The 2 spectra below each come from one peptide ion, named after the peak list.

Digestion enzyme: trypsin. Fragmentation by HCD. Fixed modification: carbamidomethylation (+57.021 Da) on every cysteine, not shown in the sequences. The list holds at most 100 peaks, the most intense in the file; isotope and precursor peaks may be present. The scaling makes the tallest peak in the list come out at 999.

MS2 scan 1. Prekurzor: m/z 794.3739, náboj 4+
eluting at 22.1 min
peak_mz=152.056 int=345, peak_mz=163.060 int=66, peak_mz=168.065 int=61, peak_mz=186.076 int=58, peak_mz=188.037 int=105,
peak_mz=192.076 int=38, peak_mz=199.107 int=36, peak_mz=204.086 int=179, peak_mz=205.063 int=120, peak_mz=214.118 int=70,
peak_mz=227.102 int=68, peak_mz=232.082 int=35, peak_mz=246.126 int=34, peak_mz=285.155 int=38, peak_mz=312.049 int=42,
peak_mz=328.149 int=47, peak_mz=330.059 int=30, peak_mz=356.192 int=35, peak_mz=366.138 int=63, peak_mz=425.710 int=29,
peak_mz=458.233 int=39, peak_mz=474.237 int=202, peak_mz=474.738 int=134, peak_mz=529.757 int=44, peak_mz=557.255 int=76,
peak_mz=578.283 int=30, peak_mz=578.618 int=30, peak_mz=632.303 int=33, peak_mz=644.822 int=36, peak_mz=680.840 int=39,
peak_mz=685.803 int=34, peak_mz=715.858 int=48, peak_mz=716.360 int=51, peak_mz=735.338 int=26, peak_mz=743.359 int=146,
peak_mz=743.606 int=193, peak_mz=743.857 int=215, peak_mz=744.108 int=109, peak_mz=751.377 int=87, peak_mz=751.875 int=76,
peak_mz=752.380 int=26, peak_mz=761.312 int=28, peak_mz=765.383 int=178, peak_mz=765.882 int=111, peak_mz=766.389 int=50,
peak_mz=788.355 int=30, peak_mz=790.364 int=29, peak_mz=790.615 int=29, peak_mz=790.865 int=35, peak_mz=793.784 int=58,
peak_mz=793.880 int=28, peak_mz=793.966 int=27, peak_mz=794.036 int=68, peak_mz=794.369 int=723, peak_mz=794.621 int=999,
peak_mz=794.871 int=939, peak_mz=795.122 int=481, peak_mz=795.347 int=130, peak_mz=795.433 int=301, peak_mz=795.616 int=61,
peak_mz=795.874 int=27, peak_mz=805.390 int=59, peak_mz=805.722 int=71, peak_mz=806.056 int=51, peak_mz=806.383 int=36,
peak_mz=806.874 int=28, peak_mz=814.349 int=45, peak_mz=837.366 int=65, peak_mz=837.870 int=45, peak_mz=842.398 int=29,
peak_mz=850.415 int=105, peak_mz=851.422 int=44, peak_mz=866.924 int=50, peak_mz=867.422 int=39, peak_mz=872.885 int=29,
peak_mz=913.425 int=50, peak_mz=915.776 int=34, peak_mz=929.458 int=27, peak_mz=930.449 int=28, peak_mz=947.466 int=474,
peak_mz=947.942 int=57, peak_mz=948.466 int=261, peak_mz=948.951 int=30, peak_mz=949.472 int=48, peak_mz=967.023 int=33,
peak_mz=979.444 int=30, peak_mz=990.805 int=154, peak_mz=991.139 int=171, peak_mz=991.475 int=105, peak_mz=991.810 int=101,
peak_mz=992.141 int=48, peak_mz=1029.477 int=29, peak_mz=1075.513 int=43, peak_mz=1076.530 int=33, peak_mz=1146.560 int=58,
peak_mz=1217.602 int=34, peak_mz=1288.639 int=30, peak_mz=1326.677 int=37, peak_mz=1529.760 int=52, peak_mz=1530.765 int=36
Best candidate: GM[Oxidation]PETTQPDKQCGQVAAAAAAQPPASHGPER, probability 99%
Assigned peaks: y4 at 458.233; y8 at 850.415; y8^2 at 425.710; y9 at 947.466; y9^2 at 474.237; y10 at 1075.513; y11 at 1146.560; y12 at 1217.602; y13 at 1288.639; y13^2 at 644.822; y15^2 at 715.858; y16^2 at 751.377; y24^3 at 805.390; y29^3 at 990.805; y29^4 at 743.359; b2 at 205.063; b7 at 761.312; b15^2 at 837.366; b16^2 at 872.885; b19^2 at 979.444; y9-18 at 929.458; y9-17 at 930.449; y10-17^2 at 529.757; p^4 at 794.369; internal-AAA at 214.118; internal-GQV at 285.155; internal-PET at 328.149; internal-GQVA at 356.192; internal-PETTQ at 557.255; y9^2 iso1 at 474.738; y15^2 iso1 at 716.360; y29^4 iso1 at 743.606; y29^4 iso2 at 743.857; y29^4 iso3 at 744.108; y16^2 iso1 at 751.875; y16^2 iso2 at 752.380; p^4 iso1 at 794.621; p^4 iso2 at 794.871; p^4 iso3 at 795.122; y24^3 iso1 at 805.722; y24^3 iso2 at 806.056; b15^2 iso1 at 837.870; y8 iso1 at 851.422; y9 iso1 at 948.466; y9 iso2 at 949.472; y29^3 iso1 at 991.139; y29^3 iso2 at 991.475; y29^3 iso3 at 991.810

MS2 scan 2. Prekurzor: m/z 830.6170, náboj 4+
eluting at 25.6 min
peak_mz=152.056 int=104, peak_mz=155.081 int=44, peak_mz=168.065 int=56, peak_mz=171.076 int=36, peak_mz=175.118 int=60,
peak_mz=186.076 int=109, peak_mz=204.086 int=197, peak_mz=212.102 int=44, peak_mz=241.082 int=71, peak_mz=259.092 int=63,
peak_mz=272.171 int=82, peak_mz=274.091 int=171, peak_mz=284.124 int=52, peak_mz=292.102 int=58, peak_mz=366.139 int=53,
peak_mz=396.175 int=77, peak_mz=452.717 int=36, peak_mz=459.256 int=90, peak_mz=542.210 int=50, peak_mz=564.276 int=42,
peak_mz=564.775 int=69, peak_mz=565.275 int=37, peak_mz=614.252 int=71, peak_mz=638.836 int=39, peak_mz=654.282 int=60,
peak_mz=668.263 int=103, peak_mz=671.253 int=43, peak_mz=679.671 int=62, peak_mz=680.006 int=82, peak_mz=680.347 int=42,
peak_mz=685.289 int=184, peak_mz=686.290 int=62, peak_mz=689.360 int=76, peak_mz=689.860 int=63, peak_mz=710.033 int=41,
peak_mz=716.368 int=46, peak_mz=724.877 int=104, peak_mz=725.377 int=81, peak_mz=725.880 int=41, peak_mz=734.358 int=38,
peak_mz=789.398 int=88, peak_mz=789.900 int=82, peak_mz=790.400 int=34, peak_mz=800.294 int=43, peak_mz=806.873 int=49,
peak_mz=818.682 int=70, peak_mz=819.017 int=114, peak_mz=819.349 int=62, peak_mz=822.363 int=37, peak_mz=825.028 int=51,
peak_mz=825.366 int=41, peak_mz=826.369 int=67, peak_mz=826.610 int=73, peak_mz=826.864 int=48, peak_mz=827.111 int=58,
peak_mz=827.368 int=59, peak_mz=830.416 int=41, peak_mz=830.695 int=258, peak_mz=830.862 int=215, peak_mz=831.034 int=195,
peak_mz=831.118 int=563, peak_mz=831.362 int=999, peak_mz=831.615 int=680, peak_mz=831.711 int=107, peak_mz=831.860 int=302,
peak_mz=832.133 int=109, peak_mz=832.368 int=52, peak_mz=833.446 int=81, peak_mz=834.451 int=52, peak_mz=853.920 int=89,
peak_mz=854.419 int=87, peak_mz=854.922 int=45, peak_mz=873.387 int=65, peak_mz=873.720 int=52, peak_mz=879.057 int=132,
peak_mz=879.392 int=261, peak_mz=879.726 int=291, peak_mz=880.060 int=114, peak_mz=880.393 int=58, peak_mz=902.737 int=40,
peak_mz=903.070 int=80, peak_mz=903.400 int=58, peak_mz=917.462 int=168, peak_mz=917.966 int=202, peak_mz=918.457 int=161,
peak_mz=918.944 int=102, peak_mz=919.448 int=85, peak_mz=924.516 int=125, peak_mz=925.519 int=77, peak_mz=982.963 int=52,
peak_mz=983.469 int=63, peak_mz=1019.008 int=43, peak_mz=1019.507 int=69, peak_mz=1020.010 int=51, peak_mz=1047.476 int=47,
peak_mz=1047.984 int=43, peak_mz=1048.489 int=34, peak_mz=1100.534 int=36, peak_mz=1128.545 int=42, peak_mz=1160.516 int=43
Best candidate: AEGNNQAPGEEEEEEEEATNTHPPASLPSQK, probability 99%
Assigned peaks: y4 at 459.256; y9 at 924.516; y12^2 at 638.836; y13^2 at 689.360; y14^2 at 724.877; y15^2 at 789.398; y16^2 at 853.920; y18^2 at 982.963; y19^2 at 1047.476; y24^3 at 879.057; y25^3 at 902.737; b6 at 614.252; b7 at 685.289; y14-17^2 at 716.368; b7-17 at 668.263; internal-PGE at 284.124; internal-PGEEE at 542.210; internal-PGEEEE at 671.253; b7 iso1 at 686.290; y13^2 iso1 at 689.860; y14^2 iso1 at 725.377; y14^2 iso2 at 725.880; y15^2 iso1 at 789.900; y15^2 iso2 at 790.400; y16^2 iso1 at 854.419; y16^2 iso2 at 854.922; y24^3 iso1 at 879.392; y24^3 iso2 at 879.726; y24^3 iso3 at 880.060; y25^3 iso1 at 903.070; y25^3 iso2 at 903.400; y9 iso1 at 925.519; y18^2 iso1 at 983.469; y19^2 iso1 at 1047.984; y19^2 iso2 at 1048.489